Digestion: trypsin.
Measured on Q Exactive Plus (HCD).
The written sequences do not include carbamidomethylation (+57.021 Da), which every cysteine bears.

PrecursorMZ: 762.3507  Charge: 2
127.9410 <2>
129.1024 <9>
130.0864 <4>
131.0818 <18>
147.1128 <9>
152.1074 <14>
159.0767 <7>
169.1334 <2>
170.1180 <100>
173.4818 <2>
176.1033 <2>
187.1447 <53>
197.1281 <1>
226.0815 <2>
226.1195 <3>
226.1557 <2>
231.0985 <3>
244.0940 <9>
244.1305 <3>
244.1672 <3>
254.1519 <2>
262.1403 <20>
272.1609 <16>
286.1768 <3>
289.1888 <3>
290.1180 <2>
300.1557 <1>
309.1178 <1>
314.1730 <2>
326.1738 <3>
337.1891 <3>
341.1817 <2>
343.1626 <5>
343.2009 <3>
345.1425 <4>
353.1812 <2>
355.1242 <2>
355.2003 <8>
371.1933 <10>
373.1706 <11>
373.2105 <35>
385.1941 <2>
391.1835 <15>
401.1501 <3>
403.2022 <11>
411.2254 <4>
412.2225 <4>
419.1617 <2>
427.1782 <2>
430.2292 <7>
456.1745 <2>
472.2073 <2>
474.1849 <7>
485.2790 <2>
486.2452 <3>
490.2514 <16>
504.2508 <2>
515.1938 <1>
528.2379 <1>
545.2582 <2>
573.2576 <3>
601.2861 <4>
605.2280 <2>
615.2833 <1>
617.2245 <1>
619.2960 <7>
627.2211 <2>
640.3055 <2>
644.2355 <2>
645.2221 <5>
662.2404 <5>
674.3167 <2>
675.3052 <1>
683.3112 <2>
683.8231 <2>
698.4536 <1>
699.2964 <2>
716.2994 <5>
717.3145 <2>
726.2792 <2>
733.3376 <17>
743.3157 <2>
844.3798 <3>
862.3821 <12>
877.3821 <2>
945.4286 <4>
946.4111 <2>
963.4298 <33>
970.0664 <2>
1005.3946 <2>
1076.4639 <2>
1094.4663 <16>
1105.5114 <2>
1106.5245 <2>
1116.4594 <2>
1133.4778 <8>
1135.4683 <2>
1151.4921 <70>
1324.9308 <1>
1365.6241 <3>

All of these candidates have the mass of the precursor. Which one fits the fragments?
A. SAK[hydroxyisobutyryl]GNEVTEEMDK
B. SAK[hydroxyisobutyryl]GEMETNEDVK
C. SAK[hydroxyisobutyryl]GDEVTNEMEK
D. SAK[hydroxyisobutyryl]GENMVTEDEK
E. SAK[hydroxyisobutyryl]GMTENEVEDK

E, i.e. SAK[hydroxyisobutyryl]GMTENEVEDK. b and y ion matches: 9 for A, 10 for B, 9 for C, 9 for D and 15 for E.

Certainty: 90%
Peak identities: {"y(1) +K": 147.1128, "y(2) +D": 262.1403, "y(3) +E": 391.1835, "y(4) +V": 490.2514, "y(5) +E": 619.2960, "y(6) +N": 733.3376, "y(7) +E": 862.3821, "y(8) +T": 963.4298, "y(9) +M": 1094.4663, "y(10) +G": 1151.4921, "y(11) +K[hydroxyisobutyryl]": 1365.6241, "y(11)²⁺": 683.3112, "b(2) +SA": 159.0767, "b(3) +K[hydroxyisobutyryl]": 373.2105, "b(4) +G": 430.2292, "y(1)-H2O": 129.1024, "y(1)-NH3": 130.0864, "y(2)-H2O": 244.1305, "y(3)-H2O": 373.1706, "y(5)-H2O": 601.2861, "y(8)-NH3": 946.4111, "y(9)-H2O": 1076.4639, "y(10)-H2O": 1133.4778, "y(11)-H2O²⁺": 674.3167, "b(3)-H2O": 355.2003, "b(4)-H2O": 412.2225, "a(2)": 131.0818, "internal-EN-H2O": 226.0815, "internal-TE": 231.0985, "internal-EN": 244.0940, "internal-K[hydroxyisobutyryl]G-CO": 244.1672, "internal-K[hydroxyisobutyryl]G": 272.1609, "internal-AK[hydroxyisobutyryl]": 286.1768, "internal-GMT": 290.1180, "internal-NEV": 343.1626, "internal-AK[hydroxyisobutyryl]G": 343.2009, "internal-TEN": 345.1425, "internal-K[hydroxyisobutyryl]GM": 403.2022, "internal-GMTE": 419.1617, "internal-ENEV": 472.2073, "internal-TENE": 474.1849, "internal-K[hydroxyisobutyryl]GMT": 504.2508}